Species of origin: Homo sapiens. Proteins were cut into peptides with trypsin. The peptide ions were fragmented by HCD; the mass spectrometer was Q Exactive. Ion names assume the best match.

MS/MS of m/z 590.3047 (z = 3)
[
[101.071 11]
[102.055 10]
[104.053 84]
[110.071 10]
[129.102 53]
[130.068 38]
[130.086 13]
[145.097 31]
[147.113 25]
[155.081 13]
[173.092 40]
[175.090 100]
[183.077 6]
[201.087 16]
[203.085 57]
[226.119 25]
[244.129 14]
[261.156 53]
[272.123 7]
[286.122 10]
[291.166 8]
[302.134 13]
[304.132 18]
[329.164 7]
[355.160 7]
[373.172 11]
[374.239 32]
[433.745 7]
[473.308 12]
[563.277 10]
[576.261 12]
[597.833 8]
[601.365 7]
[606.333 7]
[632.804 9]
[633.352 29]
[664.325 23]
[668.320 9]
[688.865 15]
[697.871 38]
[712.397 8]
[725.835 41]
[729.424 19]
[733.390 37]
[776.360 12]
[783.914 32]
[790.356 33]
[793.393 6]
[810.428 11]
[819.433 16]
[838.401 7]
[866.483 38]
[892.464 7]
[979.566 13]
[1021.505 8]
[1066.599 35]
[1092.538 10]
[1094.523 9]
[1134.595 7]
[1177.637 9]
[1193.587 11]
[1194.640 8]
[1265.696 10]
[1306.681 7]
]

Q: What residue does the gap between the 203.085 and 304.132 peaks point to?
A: gap=101.047; residue=threonine (T); residue mass=101.048

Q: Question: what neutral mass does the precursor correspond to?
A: First m/z − 1.00728, then × 3: 1767.892 Da.

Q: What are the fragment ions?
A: 147.113 y1; 261.156 y2; 374.239 y3; 473.308 y4; 601.365 y5; 729.424 y6; 866.483 y7; 433.745 y7²⁺; 979.566 y8; 1066.599 y9; 597.833 y10²⁺; 1265.696 y11; 633.352 y11²⁺; 697.871 y12²⁺; 733.390 y13²⁺; 783.914 y14²⁺; 819.433 y15²⁺; 203.085 b2; 304.132 b3; 129.102 y1-H2O; 130.086 y1-NH3; 244.129 y2-NH3; 712.397 y6-NH3; 1177.637 y10-NH3; 688.865 y12-H2O²⁺; 810.428 y15-H2O²⁺; 286.122 b3-H2O; 576.261 b11-NH3²⁺; 175.090 a2; 145.097 internal AT-CO; 155.081 internal AT-H2O; 173.092 internal AT; 183.077 internal AE-H2O; 201.087 internal AE; 272.123 internal AEA; 302.134 internal TAE; 373.172 internal ATAE; 101.071 Imm-Q; 102.055 Imm-E; 104.053 Imm-M; 110.071 Imm-H

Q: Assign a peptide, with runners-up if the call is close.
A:
  MATAEAQSLHQQVLNK | 99%

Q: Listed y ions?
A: y1, y2, y3, y4, y5, y6, y7, y8, y9, y10, y11, y12, y13, y14 and y15.

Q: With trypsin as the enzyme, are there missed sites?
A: Missed cleavages: none.